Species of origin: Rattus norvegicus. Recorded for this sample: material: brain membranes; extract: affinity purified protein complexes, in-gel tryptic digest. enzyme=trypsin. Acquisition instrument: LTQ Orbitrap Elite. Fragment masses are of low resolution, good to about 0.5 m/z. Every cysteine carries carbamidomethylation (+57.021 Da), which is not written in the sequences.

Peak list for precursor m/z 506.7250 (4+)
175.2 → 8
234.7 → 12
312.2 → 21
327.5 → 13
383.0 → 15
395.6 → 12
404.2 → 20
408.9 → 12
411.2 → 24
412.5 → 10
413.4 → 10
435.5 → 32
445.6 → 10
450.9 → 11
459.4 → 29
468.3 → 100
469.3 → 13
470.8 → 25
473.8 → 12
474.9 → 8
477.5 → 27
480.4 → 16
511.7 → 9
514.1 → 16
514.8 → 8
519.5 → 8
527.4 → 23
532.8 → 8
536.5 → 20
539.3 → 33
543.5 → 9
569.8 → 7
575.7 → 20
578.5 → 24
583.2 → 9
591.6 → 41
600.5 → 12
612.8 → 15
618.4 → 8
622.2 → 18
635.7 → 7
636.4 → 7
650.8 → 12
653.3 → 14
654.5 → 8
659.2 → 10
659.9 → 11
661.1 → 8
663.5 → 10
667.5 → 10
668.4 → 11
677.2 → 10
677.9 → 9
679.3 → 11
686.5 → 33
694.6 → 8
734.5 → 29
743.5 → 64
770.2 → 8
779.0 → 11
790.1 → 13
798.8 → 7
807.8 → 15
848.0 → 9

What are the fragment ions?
{"175.2": "y1 +R", "312.2": "y2 +H", "411.2": "y3 +V", "468.3": "y4 +G", "234.7": "y4^2", "539.3": "y5 +A", "653.3": "y6 +N", "435.5": "y8^2 +SE", "600.5": "y11^2 +QSD", "650.8": "y12^2 +T", "679.3": "y13^2 +G", "477.5": "b9^2", "578.5": "b11^2 +SD", "686.5": "b13^2 +SE", "743.5": "b14^2 +N", "779.0": "b15^2 +A", "807.8": "b16^2 +G", "636.4": "y6-NH3", "469.3": "y4 iso1"}

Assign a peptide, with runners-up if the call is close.
GNKHDDGTQSDSENAGVHR
Estimated probability: 99%

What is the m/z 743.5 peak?
That peak, m/z 743.5, is b14^2: the first 14 residues (GNKHDDGTQSDSEN), charge 2+.